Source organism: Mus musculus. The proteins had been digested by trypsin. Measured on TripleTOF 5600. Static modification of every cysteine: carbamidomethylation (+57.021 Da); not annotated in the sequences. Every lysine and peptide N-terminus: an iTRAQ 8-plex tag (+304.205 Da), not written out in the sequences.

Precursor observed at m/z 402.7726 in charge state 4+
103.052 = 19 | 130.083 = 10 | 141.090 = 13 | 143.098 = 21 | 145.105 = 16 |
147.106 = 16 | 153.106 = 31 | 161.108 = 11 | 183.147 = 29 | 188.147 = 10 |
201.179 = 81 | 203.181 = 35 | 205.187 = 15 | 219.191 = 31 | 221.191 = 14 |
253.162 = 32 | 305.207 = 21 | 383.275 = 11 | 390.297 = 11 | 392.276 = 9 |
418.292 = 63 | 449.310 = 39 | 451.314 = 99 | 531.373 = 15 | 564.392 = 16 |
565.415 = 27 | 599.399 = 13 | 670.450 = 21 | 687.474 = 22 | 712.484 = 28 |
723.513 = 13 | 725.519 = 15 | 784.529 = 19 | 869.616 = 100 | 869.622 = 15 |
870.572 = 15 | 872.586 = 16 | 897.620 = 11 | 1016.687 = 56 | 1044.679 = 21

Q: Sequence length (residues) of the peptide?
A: A total of 8 residues.

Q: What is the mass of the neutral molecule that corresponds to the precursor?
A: Applying (m/z − 1.00728) × 4 yields 1607.061 Da.

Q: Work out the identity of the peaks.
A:
mz,ion
305.207,whole tag
390.297,a1
418.292,b1
449.310,b5++
451.314,y1
531.373,b2
564.392,y2
670.450,b3-NH3
687.474,b3
784.529,b4
869.616,a5
897.620,b5
1016.687,a6
1044.679,b6

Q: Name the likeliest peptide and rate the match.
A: LLRPLFIK
Posterior probability: 90%
Other possibilities: IIRPIFLK [10%]
Leucine and isoleucine cannot be told apart here.

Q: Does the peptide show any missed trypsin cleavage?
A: No missed sites.